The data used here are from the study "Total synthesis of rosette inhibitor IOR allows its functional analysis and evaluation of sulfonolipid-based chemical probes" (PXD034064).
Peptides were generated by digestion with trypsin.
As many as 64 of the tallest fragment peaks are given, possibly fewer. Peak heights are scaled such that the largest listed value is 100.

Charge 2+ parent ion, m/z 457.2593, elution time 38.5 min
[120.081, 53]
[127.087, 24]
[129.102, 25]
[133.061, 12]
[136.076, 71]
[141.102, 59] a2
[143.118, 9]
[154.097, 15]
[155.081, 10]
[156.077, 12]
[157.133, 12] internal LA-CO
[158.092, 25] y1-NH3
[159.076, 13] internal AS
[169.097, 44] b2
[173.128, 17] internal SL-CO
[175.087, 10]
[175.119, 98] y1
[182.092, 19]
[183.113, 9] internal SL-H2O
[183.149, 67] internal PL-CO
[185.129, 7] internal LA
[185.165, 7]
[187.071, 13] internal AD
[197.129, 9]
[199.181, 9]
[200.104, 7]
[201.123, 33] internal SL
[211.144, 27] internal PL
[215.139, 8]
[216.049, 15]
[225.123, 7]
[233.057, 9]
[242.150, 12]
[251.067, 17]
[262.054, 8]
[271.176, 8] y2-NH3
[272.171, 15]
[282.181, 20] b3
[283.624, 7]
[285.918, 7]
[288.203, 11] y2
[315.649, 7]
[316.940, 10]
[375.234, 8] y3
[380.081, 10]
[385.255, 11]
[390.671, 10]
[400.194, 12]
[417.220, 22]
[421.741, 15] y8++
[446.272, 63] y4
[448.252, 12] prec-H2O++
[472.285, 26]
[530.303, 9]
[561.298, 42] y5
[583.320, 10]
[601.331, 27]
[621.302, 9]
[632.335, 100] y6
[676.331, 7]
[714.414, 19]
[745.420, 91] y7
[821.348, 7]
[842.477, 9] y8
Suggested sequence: APLADASLR
Match probability: 99%
Mods: none
Theoretical neutral mass: 912.5029 Da
Error: +1.3 ppm
Share of listed intensity explained: 58%
Bonds covered: 8 of 8
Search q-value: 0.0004
Protein: FGGY-family pentulose kinase (PTSG_11635, F2TXB3)
Measured neutral mass: 912.504 Da
Order taken from the database: none